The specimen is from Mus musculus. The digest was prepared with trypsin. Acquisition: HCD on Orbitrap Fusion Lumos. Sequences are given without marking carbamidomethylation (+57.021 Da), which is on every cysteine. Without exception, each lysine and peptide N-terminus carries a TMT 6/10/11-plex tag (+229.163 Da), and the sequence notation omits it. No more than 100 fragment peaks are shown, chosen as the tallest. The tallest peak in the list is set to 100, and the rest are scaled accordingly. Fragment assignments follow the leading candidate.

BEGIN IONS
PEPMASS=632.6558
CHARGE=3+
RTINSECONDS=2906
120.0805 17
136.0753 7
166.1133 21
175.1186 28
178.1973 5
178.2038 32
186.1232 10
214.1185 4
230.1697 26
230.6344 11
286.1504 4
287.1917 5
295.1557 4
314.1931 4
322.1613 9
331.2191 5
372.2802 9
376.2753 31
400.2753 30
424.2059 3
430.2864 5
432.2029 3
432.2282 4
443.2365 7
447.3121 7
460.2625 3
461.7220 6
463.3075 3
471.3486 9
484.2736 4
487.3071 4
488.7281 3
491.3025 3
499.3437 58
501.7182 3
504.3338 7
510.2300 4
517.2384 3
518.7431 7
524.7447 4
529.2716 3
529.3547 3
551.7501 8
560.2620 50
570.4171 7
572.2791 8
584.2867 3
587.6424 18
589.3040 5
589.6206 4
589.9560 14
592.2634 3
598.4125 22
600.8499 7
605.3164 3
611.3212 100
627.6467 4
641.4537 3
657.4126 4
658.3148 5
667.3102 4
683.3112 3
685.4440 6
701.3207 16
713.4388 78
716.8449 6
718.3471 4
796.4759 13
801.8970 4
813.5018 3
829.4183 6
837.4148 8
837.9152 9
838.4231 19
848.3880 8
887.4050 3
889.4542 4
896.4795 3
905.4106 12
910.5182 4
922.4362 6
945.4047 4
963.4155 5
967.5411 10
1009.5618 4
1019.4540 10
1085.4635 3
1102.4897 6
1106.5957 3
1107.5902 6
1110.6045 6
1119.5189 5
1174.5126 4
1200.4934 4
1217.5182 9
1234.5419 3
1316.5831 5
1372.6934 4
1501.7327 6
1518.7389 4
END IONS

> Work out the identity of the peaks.
immonium F 120.0805, y2²⁺ 166.1133, y1 175.1186, tag ion 230.1697, y3²⁺ 230.6344, y4-H2O²⁺ 286.1504, b1 287.1917, y4²⁺ 295.1557, y2-NH3 314.1931, y2 331.2191, a2 372.2802, b2 400.2753, y6-H2O²⁺ 424.2059, y3-NH3 443.2365, y3 460.2625, y7²⁺ 461.7220, a3 471.3486, b3 499.3437, y8-NH3²⁺ 510.2300, y8²⁺ 518.7431, y9-CH4SO²⁺ 560.2620, a4 570.4171, y4-NH3 572.2791, y4 589.3040, y9²⁺ 592.2634, b4 598.4125, prec-CH4SO³⁺ 611.3212, a5 685.4440, y5-NH3 701.3207, b5 713.4388, y5 718.3471, b6-CH4SO 796.4759, y6-NH3 848.3880, y7-NH3 905.4106, b7-CH4SO 910.5182, y7 922.4362, b8-CH4SO 967.5411, y8-NH3 1019.4540, y9-CH4SO 1119.5189, y10-CH4SO 1234.5419, b11-CH4SO 1372.6934, b12-CH4SO 1501.7327

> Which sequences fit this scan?
GLVVDM[Oxidation]NGFEEERR [0.99]